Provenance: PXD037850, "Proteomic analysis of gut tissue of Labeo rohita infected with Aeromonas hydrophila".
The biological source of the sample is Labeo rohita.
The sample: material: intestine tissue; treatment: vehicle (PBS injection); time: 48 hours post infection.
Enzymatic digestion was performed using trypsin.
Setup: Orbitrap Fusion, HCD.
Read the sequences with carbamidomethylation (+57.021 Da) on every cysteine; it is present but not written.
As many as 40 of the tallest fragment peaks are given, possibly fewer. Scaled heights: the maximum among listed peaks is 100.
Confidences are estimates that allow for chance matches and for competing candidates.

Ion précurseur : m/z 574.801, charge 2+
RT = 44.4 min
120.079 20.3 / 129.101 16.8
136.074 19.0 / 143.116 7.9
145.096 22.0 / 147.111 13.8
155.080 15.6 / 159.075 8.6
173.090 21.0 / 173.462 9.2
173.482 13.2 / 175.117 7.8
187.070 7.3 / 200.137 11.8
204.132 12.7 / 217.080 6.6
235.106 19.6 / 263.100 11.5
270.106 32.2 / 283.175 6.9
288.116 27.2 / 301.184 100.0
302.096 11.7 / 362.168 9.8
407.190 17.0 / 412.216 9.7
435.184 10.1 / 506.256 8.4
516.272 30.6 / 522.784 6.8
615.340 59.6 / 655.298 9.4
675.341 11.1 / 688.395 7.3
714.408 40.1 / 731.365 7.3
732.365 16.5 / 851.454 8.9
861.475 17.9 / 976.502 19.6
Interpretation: ATDFVVSQPGK
Posterior probability: 99%
Next best: n/a
Modifications: none
Theoretical neutral mass: 1147.5873 Da
Matched intensity: 76%
Bonds covered: 8 of 10
Source protein: isocitrate dehydrogenase (NADP(+)) (ROHU_006959, A0A498LB05)
Protein's organism: Labeo rohita
Neutral mass: 1147.587 Da
Residues whose order the peaks leave open: A1-T2, S7-Q8
Ions assigned: 120.079 is immonium F; 129.101 is y1-H2O; 145.096 is a2; 147.111 is y1; 155.080 is b2-H2O; 173.090 is b2; 204.132 is y2; 217.080 is int. TD; 235.106 is int. DF-CO; 263.100 is int. DF; 270.106 is b3-H2O; 283.175 is y3-H2O; 288.116 is b3; 301.184 is y3; 362.168 is int. DFV; 407.190 is a4; 412.216 is y4-NH3; 435.184 is b4; 516.272 is y5; 615.340 is y6; 714.408 is y7; 861.475 is y8; 976.502 is y9